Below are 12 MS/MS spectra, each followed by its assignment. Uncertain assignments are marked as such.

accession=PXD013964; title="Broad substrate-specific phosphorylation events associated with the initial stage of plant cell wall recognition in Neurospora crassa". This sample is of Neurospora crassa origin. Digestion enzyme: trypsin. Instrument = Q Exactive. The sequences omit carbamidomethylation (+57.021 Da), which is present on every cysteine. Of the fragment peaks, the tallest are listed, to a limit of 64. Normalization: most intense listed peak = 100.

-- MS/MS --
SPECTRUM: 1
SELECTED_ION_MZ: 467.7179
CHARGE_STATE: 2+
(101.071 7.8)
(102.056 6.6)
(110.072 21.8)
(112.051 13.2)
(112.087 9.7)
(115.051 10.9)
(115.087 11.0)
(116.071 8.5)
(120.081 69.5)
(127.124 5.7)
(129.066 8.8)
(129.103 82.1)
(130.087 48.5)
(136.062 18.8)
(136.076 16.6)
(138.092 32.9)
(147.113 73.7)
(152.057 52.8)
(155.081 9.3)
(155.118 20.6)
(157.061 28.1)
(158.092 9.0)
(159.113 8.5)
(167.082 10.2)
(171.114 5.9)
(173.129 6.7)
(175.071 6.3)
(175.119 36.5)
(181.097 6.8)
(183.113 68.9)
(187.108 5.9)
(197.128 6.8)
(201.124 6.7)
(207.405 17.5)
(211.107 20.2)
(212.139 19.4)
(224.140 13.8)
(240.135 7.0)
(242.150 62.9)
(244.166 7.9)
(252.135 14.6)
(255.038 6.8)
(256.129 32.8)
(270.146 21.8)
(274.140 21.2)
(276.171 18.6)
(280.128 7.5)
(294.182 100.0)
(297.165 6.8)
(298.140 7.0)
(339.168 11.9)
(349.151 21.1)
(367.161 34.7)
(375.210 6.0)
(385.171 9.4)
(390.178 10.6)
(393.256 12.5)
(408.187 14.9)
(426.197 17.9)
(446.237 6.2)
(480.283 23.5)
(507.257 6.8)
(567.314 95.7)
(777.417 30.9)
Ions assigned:
120.081: Imm-F
129.103: y1-H2O
130.087: y1-NH3
147.113: y1
157.061: b2-H3PO4
255.038: b2
256.129: SSV-H2O internal
270.146: b3-H3PO4
274.140: SSV internal
276.171: y2-H2O
294.182: y2
375.210: y7-H3PO4++
480.283: y4
567.314: y5
Best hit: SS(ph)ISSVFK (0.70); else S(ph)SISSVFK (0.30)
The site of the modification is ambiguous.

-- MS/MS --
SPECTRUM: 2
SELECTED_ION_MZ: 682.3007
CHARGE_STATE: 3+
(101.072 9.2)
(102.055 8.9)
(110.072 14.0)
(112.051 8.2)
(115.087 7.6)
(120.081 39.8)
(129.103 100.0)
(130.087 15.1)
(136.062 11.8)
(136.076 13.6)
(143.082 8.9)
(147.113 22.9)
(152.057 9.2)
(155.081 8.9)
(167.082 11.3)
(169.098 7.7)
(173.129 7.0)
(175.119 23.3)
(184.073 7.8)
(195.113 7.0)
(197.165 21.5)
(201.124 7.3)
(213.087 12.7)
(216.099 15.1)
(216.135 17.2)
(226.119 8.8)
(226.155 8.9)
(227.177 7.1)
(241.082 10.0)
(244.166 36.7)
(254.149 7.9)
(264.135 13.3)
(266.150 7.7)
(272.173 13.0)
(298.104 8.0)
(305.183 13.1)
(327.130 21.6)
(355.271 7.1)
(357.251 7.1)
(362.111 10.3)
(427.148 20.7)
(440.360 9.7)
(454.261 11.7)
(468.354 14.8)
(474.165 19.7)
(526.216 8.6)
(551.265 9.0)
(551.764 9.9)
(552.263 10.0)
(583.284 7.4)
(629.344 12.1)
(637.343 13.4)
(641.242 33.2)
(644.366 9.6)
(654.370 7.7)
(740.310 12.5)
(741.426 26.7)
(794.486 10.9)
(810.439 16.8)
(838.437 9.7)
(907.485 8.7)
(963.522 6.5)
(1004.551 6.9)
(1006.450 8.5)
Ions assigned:
110.072: Imm-H
120.081: Imm-F
143.082: b3-H2O++
175.119: y1
216.135: b2
551.265: y5
1006.450: y10
Best hit: SKSIAAAS(ph)DGAGGGFHGTMSR (0.25); else SKS(ph)IAAASDGAGGGFHGTMSR (0.25); else HVNDEFEDFY(ph)RPATPK (0.10); else S(ph)KSIAAASDGAGGGFHGTMSR (0.05); else something else (0.35)

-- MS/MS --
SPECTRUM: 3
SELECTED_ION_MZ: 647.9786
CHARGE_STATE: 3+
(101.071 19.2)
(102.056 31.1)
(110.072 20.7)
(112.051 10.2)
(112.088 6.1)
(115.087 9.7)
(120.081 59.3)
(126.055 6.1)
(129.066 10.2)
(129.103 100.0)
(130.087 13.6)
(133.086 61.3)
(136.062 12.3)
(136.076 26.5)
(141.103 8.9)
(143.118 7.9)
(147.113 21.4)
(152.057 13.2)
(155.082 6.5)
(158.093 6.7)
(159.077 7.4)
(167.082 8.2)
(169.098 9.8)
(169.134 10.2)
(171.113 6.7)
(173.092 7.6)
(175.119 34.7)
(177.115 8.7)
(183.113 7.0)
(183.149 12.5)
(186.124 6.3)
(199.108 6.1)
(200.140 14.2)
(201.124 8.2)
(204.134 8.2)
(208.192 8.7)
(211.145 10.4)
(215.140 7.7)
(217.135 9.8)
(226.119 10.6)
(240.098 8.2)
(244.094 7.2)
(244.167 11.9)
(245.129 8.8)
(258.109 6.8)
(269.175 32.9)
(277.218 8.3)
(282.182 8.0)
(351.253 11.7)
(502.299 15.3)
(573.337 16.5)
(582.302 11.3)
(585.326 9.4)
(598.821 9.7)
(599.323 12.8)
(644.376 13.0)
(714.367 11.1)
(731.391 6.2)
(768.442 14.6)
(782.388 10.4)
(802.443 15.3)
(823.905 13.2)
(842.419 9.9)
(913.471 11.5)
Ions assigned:
101.071: Imm-Q
102.056: Imm-E
129.103: y1-H2O
130.087: y1-NH3
147.113: y1
502.299: y5-H3PO4
573.337: y6-H3PO4
585.326: b5
644.376: y7-H3PO4
714.367: b6
802.443: y9-H3PO4
842.419: b7
913.471: b8
Best hit: KLDEVEQAEGTAAAS(ph)SKK (0.60); else KLDEVEQAEGTAAASS(ph)KK (0.30)
The site of the modification is ambiguous.

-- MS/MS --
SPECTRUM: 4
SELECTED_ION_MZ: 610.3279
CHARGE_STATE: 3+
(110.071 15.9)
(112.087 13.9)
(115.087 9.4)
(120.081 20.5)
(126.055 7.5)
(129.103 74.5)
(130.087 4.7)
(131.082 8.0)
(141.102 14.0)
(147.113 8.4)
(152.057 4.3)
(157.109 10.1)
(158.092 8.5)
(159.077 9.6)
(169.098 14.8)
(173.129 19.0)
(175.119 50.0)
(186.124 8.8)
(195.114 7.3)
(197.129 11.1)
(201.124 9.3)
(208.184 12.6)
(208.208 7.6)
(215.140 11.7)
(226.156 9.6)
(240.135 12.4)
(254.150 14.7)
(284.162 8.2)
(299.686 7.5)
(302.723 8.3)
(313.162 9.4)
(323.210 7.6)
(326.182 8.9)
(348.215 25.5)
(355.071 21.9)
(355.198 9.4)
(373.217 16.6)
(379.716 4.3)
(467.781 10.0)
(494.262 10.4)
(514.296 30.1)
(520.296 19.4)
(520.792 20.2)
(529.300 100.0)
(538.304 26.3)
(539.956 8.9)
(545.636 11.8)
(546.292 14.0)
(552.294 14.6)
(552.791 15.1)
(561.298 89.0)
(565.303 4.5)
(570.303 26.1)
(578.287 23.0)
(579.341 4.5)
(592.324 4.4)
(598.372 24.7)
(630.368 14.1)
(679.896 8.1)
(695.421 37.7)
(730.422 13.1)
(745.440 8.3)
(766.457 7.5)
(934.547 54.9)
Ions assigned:
112.087: Imm-R-NH3
131.082: a2
157.109: y1-H2O
158.092: y1-NH3
159.077: b2
175.119: y1
240.135: PAA internal
254.150: b3-H2O
299.686: y5++
323.210: PPK internal
348.215: y6++
355.198: b4-H2O
373.217: y3
467.781: y9++
598.372: y5
630.368: y13-H3PO4++
679.896: b15-H3PO4++
695.421: y6
730.422: y15-H3PO4++
766.457: y7
934.547: y9
Best hit: ASITVT(ph)GGKPAAPPKPTR (0.98)

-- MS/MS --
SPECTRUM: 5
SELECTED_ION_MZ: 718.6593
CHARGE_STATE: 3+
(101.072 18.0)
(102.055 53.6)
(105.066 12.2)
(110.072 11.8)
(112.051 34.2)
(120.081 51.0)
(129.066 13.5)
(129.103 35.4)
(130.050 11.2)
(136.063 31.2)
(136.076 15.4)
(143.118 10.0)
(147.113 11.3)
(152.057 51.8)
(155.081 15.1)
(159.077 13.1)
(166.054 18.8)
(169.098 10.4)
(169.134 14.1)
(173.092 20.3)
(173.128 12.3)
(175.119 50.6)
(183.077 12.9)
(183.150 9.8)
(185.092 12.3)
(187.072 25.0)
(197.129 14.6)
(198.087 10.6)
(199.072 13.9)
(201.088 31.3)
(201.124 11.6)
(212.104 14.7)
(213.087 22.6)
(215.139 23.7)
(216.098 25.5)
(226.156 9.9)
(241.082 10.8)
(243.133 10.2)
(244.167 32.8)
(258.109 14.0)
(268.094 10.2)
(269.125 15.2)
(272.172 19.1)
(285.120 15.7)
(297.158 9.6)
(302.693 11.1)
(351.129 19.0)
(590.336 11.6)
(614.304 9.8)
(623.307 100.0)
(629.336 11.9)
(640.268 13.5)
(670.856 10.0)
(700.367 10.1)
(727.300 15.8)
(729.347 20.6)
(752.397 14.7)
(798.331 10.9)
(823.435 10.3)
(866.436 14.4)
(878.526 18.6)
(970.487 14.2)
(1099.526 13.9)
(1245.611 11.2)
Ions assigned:
102.055: a1
129.103: y1-H2O
147.113: y1
198.087: ASG-H2O internal
215.139: a2
216.098: ASG internal
226.156: y2-H2O
243.133: b2
244.167: y2
258.109: EAG internal
614.304: b11++
629.336: y7-H3PO4
640.268: y6
700.367: y8-H3PO4
727.300: y7
752.397: b6-H2O
798.331: y8
823.435: b7-H2O
970.487: b8
1099.526: b9
Best hit: EIERLEAEEAGEASGSAT(ph)PK (0.70); else EIERLEAEEAGEASGS(ph)ATPK (0.20); else something else (0.10)
The site of the modification is ambiguous.

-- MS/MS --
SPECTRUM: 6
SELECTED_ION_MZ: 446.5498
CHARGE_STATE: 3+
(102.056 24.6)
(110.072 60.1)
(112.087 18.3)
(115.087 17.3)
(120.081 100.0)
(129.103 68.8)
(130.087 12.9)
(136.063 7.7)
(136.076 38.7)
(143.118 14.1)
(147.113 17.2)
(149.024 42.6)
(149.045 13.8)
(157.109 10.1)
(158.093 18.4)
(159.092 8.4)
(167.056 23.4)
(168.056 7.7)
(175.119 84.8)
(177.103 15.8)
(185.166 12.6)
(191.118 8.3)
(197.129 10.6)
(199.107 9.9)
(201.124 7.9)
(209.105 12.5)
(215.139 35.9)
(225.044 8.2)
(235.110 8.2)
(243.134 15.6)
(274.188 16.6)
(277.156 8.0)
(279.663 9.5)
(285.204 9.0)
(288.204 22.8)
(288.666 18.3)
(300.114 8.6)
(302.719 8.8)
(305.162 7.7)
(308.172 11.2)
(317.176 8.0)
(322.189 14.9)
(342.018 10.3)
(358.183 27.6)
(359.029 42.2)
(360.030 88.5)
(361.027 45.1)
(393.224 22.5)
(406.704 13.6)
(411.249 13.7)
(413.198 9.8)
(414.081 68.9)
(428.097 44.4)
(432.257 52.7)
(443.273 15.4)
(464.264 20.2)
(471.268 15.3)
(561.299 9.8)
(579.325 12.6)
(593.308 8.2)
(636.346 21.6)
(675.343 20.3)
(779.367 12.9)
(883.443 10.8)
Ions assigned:
112.087: Imm-R-NH3
120.081: Imm-F
136.076: Imm-Y
157.109: y1-H2O
158.093: y1-NH3
175.119: y1
274.188: y2
285.204: b2
432.257: y4
579.325: y5
636.346: y6
Best hit: RKSSY(ph)GFGTVR (0.40); else RKSS(ph)YGFGTVR (0.35); else RKS(ph)SYGFGTVR (0.25)
The site of the modification is ambiguous.

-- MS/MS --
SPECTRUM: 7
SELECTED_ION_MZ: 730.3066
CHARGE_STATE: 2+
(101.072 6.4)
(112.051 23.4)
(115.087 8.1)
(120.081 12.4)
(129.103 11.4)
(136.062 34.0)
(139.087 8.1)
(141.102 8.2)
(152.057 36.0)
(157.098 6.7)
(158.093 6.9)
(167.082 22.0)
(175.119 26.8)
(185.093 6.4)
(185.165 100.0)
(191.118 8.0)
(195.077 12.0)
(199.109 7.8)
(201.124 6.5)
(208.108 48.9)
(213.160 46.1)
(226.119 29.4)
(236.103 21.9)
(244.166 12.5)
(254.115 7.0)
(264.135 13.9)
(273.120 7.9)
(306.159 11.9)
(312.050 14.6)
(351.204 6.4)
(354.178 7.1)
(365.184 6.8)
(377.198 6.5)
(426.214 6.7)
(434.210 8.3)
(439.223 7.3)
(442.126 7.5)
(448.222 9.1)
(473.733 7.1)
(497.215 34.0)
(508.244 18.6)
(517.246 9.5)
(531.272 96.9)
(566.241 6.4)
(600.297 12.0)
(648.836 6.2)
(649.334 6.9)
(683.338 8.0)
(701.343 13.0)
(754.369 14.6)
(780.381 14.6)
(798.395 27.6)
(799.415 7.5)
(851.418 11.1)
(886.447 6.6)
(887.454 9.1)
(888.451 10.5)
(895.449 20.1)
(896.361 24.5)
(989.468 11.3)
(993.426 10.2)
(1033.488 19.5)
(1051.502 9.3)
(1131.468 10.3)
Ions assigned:
158.093: y1-NH3
175.119: y1
185.165: a2
199.109: PT internal
201.124: LS internal
213.160: b2
226.119: PGA internal
306.159: y2
377.198: y3
448.222: y9-H3PO4++
497.215: y9++
531.272: y5
600.297: y6-H3PO4
701.343: y7-H3PO4
798.395: y8-H3PO4
895.449: y9-H3PO4
896.361: y8
993.426: y9
Best hit: VLSS(ph)PPTS(ph)PGAMR (0.75); else VLS(ph)SPPTS(ph)PGAMR (0.20)
The site of the modification is ambiguous.

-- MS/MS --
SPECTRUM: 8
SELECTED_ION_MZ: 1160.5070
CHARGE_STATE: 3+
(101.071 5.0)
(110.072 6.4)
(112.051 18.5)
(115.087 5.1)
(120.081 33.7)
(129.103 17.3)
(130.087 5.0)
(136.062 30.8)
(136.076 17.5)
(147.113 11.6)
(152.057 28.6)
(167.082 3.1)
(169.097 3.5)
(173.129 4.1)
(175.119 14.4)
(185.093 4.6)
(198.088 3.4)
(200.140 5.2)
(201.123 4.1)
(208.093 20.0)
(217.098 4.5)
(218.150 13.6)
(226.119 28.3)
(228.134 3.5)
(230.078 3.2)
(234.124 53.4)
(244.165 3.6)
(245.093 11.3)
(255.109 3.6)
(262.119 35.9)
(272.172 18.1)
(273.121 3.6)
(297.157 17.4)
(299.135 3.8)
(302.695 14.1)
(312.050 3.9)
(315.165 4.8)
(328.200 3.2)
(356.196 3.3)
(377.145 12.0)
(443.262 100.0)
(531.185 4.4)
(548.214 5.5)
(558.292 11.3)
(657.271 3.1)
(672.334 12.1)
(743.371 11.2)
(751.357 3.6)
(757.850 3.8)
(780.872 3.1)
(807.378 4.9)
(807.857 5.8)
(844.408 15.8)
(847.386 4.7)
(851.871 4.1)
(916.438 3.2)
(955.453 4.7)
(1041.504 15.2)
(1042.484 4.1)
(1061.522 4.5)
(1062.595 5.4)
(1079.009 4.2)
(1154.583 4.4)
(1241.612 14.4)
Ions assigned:
101.071: Imm-Q
110.072: Imm-H
120.081: Imm-F
129.103: y1-H2O
130.087: y1-NH3
147.113: y1
167.082: PS-H2O internal
185.093: PS internal
200.140: y2-H2O
201.123: y2-NH3
218.150: y2
226.119: PQ internal
228.134: NL internal
230.078: DN internal
234.124: a2
245.093: b2-NH3
255.109: SGQ-H2O internal
262.119: b2
273.121: SGQ internal
297.157: PQA internal
299.135: GPSG internal
315.165: NLS internal
328.200: y3-H2O
356.196: QNL internal
377.145: b3
443.262: y4
531.185: b5-NH3
548.214: b5
558.292: y5
657.271: b13++
672.334: y6
743.371: y7
844.408: y8
955.453: y9-NH3
1041.504: y10-H3PO4
1154.583: y11-H3PO4
1241.612: y12-H3PO4
Best hit: NFDNGPSGSNEGHQNLSGQSISLS(ph)QTANDPQAK (0.80); else NFDNGPSGSNEGHQNLSGQSIS(ph)LSQTANDPQAK (0.05)
The site of the modification is ambiguous.

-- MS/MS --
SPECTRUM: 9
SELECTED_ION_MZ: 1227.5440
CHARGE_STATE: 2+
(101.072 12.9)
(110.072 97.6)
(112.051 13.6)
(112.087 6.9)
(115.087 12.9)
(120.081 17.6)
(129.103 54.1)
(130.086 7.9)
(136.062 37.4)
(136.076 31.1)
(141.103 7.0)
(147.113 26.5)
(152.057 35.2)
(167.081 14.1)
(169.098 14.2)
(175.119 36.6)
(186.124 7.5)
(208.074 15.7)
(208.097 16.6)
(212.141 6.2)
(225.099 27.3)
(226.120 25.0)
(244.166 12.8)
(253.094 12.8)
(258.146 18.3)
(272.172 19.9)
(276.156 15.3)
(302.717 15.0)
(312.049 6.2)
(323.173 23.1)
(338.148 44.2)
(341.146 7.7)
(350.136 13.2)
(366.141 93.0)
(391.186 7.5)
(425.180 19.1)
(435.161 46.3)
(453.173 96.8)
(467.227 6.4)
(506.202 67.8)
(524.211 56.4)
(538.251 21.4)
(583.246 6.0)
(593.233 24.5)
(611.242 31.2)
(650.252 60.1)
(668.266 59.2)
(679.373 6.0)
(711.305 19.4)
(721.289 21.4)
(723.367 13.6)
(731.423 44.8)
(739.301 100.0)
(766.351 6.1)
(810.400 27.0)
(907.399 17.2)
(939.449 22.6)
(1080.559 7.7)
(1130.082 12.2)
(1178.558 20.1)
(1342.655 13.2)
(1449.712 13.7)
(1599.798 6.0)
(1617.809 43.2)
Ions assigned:
110.072: Imm-H
120.081: Imm-F
129.103: y1-H2O
130.086: y1-NH3
141.103: AP-CO internal
147.113: y1
169.098: AP internal
186.124: GK internal
225.099: HS internal
226.120: GAP internal
253.094: DH internal
258.146: y2-H2O
276.156: y2
338.148: a3
366.141: b3
391.186: y3
425.180: a4
435.161: b4-H2O
453.173: b4
506.202: b5-H2O
524.211: b5
538.251: y4
583.246: a6
593.233: b6-H2O
611.242: b6
650.252: b7-H2O
668.266: b7
711.305: a8
721.289: b8-H2O
723.367: y6
739.301: b8
810.400: y7
907.399: b10
939.449: y8
1178.558: p-H3PO4++
1449.712: y13-H3PO4
1617.809: y15-H3PO4
Best hit: (ac)-ADHSASGAPALS(ph)TNIESGKFDEK (0.60); else (ac)-ADHSASGAPALST(ph)NIESGKFDEK (0.40)
The site of the modification is ambiguous.

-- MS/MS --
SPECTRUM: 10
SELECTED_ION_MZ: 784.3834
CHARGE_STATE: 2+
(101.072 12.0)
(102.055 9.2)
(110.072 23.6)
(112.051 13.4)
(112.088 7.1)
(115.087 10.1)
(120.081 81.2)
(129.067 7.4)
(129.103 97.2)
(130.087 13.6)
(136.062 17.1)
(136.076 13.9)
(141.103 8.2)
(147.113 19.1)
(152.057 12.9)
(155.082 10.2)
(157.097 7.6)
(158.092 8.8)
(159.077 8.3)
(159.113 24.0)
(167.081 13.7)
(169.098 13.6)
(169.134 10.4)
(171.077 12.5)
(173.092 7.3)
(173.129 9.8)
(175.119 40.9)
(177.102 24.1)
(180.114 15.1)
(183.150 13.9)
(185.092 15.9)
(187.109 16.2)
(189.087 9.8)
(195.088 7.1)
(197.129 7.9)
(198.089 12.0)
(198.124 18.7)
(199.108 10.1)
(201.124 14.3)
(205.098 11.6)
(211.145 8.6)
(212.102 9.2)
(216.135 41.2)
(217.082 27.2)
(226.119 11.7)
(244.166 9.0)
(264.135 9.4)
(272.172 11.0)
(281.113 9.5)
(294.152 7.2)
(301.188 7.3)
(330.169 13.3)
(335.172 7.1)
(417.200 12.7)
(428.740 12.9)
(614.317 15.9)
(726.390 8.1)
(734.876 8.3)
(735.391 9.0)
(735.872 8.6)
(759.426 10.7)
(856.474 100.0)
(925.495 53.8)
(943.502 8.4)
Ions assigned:
112.088: Imm-R-NH3
158.092: y1-NH3
175.119: y1
189.087: a2
217.082: b2
330.169: b3
417.200: b4
428.740: y7++
614.317: b6-H3PO4
735.391: p-H3PO4++
759.426: y6
856.474: y7
925.495: y8-H3PO4
Best hit: TDLSKS(ph)PPCLTIR (0.95)

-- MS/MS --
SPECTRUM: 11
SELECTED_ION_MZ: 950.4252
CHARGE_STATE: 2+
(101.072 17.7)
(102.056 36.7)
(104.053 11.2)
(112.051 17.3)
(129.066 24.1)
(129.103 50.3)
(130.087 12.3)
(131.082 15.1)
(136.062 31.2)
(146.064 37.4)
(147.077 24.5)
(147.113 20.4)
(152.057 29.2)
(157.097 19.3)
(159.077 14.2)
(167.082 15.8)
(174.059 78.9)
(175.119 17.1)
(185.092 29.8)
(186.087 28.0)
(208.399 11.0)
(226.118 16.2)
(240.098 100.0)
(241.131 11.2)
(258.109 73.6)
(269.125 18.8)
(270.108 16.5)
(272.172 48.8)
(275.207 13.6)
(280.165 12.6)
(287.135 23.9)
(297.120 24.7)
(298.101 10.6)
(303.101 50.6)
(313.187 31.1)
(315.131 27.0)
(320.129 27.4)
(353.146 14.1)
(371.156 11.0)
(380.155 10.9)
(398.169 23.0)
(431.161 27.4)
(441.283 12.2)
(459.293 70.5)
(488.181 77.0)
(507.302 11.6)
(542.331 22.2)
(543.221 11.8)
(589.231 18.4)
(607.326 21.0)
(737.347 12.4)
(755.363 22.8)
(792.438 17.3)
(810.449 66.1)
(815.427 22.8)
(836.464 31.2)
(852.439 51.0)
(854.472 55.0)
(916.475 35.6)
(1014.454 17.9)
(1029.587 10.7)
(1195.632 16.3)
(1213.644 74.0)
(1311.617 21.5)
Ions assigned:
101.072: Imm-Q
102.056: Imm-E
104.053: Imm-M
129.103: y1-H2O
130.087: y1-NH3
146.064: a1
147.113: y1
174.059: b1
269.125: QGT-H2O internal
275.207: y2
287.135: QGT internal
297.120: EQG-H2O internal
303.101: b2
313.187: PSK internal
315.131: EQG internal
431.161: b3
441.283: y4-H2O
459.293: y4
488.181: b4
542.331: y5-H3PO4
589.231: b5
607.326: y12-H3PO4++
815.427: y8-H3PO4
916.475: y9-H3PO4
1014.454: y9
1213.644: y12-H3PO4
1311.617: y12
Best hit: (ac)-MEQGTPSITGSET(ph)PSKK (0.95)

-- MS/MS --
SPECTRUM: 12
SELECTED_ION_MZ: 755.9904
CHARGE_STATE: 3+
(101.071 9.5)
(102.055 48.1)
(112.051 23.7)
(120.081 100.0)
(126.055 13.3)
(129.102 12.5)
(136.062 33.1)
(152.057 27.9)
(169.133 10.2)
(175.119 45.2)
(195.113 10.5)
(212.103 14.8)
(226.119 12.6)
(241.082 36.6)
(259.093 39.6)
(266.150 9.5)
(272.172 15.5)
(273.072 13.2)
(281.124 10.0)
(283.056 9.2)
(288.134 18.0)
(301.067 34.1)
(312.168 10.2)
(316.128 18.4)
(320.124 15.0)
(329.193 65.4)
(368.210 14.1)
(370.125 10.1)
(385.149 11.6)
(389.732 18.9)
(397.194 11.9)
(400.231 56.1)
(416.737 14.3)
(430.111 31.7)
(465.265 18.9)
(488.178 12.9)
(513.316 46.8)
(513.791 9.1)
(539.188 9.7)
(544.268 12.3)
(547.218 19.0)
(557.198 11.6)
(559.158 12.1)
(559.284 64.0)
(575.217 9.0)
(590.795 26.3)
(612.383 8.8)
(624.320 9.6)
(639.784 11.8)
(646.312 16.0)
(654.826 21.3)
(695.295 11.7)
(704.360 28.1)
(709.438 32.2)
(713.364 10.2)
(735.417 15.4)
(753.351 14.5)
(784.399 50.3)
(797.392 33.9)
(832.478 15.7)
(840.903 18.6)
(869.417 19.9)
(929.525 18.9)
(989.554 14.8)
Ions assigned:
101.071: Imm-Q
102.055: Imm-E
120.081: Imm-F
175.119: y1
288.134: a3
316.128: b3
320.124: GFD internal
488.178: b5
547.218: a6
557.198: b6-H2O
559.284: y5
575.217: b6
590.795: y11-H3PO4++
639.784: y11++
654.826: y12-H3PO4++
695.295: y12-NH3++
704.360: y13-H3PO4++
753.351: y13++
784.399: y7
797.392: y15-H3PO4++
840.903: y16-H3PO4++
869.417: y17-H3PO4++
Best hit: (pyro)-QGFDGSGEVQGRNS(ph)PQPASER (0.99)